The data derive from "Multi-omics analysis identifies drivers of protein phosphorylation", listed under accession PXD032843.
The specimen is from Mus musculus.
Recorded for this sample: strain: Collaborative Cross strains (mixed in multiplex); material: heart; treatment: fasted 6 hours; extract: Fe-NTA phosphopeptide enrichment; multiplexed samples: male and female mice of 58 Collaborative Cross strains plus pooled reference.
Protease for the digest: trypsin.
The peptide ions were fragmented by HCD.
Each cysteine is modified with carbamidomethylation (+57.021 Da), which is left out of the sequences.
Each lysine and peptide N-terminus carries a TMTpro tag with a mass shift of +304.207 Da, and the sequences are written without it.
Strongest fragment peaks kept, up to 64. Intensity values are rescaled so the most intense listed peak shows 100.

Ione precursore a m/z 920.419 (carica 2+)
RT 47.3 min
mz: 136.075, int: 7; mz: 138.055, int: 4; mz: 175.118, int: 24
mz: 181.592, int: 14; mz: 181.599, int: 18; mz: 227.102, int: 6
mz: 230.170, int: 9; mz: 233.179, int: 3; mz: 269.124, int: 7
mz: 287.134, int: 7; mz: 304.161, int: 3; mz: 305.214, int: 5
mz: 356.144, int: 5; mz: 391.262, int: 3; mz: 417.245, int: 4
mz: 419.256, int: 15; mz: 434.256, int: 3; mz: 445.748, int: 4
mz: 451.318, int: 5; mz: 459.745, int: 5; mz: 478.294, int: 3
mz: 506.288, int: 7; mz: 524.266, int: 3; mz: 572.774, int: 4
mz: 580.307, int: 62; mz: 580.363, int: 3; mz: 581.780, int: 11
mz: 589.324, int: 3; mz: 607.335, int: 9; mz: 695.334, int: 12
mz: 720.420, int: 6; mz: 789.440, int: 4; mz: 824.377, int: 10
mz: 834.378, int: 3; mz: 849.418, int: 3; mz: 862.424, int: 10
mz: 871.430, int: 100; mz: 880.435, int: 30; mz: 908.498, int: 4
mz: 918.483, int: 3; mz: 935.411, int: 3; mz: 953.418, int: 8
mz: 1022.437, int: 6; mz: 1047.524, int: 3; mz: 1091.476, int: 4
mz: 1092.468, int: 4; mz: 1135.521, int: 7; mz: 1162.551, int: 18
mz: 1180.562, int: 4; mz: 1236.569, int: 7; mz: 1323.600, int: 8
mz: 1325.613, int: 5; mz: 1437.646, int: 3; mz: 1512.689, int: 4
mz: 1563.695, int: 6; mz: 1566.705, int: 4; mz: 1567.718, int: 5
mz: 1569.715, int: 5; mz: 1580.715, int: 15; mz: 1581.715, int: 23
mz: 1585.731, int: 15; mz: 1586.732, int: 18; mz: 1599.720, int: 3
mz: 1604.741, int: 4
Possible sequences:
1) NSTLS(ph)EEDYIER - 0.99
Modified residues: phosphorylation on S5
Calculated monoisotopic mass: 1838.8260 Da
Matched intensity: 57%
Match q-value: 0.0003
Protein: BCL2/adenovirus E1B 19 kDa protein-interacting protein 3 (Bnip3, O55003)
Protein positions: 84-95
Organism: Mus musculus
Observed mass: 1838.823 Da
Fragment assignments: 136.075 [imm(Y)] | 175.118 [y1] | 287.134 [y2-NH3] | 304.161 [y2] | 305.214 [whole tag] | 391.262 [a1] | 417.245 [y3] | 419.256 [b1] | 478.294 [a2] | 506.288 [b2] | 580.307 [y4] | 589.324 [b3-H2O] | 607.335 [b3] | 695.334 [y5] | 720.420 [b4] | 789.440 [b5-H3PO4] | 824.377 [y6] | 871.430 [prec-H3PO4++] | 918.483 [b6-H3PO4] | 935.411 [y7-H2O] | 953.418 [y7] | 1022.437 [y8-H3PO4] | 1047.524 [b7-H3PO4] | 1135.521 [y9-H3PO4] | 1162.551 [b8-H3PO4] | 1236.569 [y10-H3PO4] | 1323.600 [y11-H3PO4] | 1325.613 [b9-H3PO4]